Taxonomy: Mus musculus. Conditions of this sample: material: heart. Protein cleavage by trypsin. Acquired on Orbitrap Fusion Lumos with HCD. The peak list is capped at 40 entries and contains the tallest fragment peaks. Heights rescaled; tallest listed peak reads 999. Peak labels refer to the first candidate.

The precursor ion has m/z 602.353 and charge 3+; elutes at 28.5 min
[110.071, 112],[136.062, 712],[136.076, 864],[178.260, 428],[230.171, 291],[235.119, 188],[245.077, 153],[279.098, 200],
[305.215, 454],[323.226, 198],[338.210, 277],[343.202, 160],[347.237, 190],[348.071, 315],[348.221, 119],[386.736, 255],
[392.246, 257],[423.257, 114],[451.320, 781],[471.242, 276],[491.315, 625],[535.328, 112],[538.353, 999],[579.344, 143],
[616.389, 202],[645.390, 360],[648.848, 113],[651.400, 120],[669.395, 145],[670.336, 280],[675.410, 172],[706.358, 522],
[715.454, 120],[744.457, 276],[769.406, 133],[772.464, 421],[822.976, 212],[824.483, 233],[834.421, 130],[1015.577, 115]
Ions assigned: 451.320 -> y(1) +K(tmtpro), 538.353 -> y(2) +S, 675.410 -> y(3) +H, 338.210 -> y(3)^2, 772.464 -> y(4) +P, 386.736 -> y(4)^2, 392.246 -> b(1) +(tmtpro)-S, 491.315 -> b(2) +V, 645.390 -> b(4) +PG, 744.457 -> b(5) +V, 1015.577 -> b(8)-H2O, 110.071 -> immonium H, 305.215 -> whole tag
Matches:
- (tmtpro)-SVPGVTSTPHSK(tmtpro), 0.99
Calculated monoisotopic mass: 1804.0340 Da; Bonds covered: 8 of 11; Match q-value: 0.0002; Source protein: PALM2-AKAP2 fusion protein (Pakap, O54931); Observed mass: 1804.037 Da